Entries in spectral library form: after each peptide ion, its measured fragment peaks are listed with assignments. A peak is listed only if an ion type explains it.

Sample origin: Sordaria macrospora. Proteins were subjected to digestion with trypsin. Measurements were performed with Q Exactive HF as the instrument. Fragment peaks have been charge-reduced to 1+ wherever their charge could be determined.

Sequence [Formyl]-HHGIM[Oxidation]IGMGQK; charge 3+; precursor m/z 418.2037
- 101.071,157 <imm Q>
- 104.053,297 <imm M>
- 110.072,597 <imm H>
- 129.103,733 <y_1-18>
- 130.087,261 <y_1-17>
- 147.113,494 <y_1>
- 166.061,123 <b_1>
- 237.117,99 <b_4^2>
- 258.145,108 <y_2-17>
- 285.109,89 <b_2-18>
- 315.168,104 <y_3-17>
- 332.193,436 <y_3>
- 342.132,384 <b_3-18>
- 360.143,225 <b_3>
- 445.229,114 <a_4>
- 455.216,629 <b_4-18>
- 463.234,186 <y_4>
- 473.225,659 <b_4>
- 520.257,850 <y_5>
- 602.250,340 <b_5-18>
- 620.262,999 <b_5>
- 633.341,295 <y_6>
Match confidence: 0.90